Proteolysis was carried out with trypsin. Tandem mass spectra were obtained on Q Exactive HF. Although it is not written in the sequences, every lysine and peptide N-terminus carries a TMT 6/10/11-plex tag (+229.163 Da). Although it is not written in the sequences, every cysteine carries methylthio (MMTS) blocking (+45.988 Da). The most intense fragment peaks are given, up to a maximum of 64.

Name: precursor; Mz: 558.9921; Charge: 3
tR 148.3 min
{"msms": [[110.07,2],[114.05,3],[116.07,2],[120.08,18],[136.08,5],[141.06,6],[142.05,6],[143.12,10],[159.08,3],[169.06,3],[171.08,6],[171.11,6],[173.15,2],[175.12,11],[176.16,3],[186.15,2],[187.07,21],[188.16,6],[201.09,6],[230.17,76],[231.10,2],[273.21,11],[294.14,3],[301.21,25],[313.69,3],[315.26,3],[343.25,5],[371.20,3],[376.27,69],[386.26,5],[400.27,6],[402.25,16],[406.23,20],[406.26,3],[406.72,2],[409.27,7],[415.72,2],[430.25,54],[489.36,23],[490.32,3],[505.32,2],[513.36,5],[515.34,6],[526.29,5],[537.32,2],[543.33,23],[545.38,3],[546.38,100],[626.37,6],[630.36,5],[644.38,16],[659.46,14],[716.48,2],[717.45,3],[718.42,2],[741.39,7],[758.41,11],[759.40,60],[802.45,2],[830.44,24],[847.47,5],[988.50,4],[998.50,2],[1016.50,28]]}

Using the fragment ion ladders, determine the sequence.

Neutral precursor mass: 1673.954 Da, from m/z 558.9921 at charge 3+.

For the y series, read from the C-terminus and start from water plus a proton (19.018):
y1 376.27: +357.25 = K(+229.16)
y2 489.36: +113.09 = L/I
y3 546.38: +57.02 = G
y4 659.46: +113.08 = L/I
y5 716.48: +57.02 = G
The whole peptide (MH+) lies 958.48 above the last y ion, matching a gap (residues unknown)

b ions in order from the N-terminus, measured from a proton (1.007):
b1 301.21: +300.20 = A with the terminal +229.16
b2 430.25: +129.04 = E
b3 543.33: +113.08 = L/I
b4 644.38: +101.05 = T
b5 759.40: +115.02 = D
b6 830.44: +71.04 = A
b(n) 1016.50: +186.06 = a gap (could be W, or A + D, or E + G, in either order)

Given the precursor mass, the b ion at 830.44 and the y ion at 716.48 break bonds that are 129.05 apart: E

Result: AEITDAEGLGLK, 1673.961 Da (calculated). Note that the steps do not separate L from I.

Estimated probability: 99%
Annotated peaks:
ion	m/z
y1	376.27
y2	489.36
y3	546.38
y4	659.46
y5	716.48
b1	301.21
b2	430.25
b3	543.33
b4	644.38
b5	759.40
b6	830.44
b8	1016.50
b4-H2O	626.37
b5-H2O	741.39
b8-H2O	998.50
a1	273.21
a2	402.25
a3	515.34
a6	802.45
a8	988.50
int GL-CO	143.12
int DA-CO	159.08
int GL	171.11
int DA	187.07
int AE	201.09
intact tag	230.17